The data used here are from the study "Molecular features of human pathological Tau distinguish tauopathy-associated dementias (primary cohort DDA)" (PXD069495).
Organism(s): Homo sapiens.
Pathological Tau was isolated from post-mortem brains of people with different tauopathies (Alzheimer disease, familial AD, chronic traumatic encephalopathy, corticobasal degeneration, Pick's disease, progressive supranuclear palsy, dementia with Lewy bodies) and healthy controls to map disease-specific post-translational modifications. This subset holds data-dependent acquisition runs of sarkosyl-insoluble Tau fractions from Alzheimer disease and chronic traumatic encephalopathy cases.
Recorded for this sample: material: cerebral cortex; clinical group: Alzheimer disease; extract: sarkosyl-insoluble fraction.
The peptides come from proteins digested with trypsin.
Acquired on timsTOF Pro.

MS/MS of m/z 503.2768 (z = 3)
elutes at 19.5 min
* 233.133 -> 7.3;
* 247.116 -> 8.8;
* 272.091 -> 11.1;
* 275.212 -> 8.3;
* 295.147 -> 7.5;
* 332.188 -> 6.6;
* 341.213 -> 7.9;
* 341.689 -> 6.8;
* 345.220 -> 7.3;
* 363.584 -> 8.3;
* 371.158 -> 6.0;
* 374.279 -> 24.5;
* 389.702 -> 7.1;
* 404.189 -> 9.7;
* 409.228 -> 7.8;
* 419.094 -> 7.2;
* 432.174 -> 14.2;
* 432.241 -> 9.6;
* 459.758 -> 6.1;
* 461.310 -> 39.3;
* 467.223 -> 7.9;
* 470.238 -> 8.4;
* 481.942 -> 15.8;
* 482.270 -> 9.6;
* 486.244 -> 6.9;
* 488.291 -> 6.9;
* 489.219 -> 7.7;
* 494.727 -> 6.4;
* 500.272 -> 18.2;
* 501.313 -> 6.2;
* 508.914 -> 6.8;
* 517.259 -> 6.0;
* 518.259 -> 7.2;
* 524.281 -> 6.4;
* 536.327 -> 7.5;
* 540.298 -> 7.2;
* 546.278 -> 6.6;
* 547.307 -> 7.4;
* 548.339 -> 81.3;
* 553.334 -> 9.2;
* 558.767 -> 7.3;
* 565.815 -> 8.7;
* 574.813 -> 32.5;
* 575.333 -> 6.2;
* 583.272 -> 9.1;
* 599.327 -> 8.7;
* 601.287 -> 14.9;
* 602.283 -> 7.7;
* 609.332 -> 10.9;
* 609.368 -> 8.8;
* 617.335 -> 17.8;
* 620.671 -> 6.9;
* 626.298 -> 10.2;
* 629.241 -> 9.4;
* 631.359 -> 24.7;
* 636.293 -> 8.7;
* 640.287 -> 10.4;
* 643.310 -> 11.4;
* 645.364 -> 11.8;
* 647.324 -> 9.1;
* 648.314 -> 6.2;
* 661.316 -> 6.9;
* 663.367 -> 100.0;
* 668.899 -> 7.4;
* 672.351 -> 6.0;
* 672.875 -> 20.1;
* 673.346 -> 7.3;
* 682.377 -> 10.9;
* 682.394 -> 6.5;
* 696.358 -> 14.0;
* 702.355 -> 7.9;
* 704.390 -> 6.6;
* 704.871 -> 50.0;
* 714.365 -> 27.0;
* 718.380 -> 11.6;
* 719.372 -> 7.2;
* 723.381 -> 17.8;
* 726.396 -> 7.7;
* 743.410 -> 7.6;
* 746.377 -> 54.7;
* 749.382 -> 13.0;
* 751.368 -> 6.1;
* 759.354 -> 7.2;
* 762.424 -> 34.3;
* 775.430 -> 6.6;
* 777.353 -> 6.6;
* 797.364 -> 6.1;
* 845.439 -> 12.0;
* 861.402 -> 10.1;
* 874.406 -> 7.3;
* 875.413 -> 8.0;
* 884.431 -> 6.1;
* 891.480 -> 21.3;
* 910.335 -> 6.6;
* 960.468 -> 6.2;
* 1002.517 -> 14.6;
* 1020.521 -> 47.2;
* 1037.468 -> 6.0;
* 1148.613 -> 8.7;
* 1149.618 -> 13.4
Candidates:
* VM(+15.99)IKEEVDSSVKK 99%
Calculated monoisotopic mass: 1506.7963 Da
Mass error: +8.1 ppm
Share of listed intensity explained: 56%
Backbone bonds with an ion: 11 of 12
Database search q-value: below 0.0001
Source protein: SPATS2-like protein (SPATS2L, Q9NUQ6)
Location: 240-252
Measured neutral mass: 1506.809 Da
Assigned peaks: 247.116 is b2 | 275.212 is y2 | 332.188 is y6 2+ | 374.279 is y3 | 461.310 is y4 | 481.942 is precursor-CH4SO 3+ | 488.291 is b4 | 500.272 is int IKEE | 548.339 is y5 | 553.334 is b5-CH4SO | 558.767 is b10-H2O 2+ | 565.815 is y10-H2O 2+ | 574.813 is y10 2+ | 599.327 is b5-H2O | 617.335 is b5 | 631.359 is y11 2+ | 645.364 is y6-H2O | 663.367 is y6 | 672.351 is b12-H2O 2+ | 672.875 is y12-CH4SO 2+ | 682.377 is b6-CH4SO | 696.358 is y12-NH3 2+ | 704.871 is y12 2+ | 718.380 is a6 | 746.377 is b6 | 762.424 is y7 | 845.439 is b7 | 891.480 is y8 | 960.468 is b8 | 1002.517 is y9-H2O | 1020.521 is y9 | 1148.613 is y10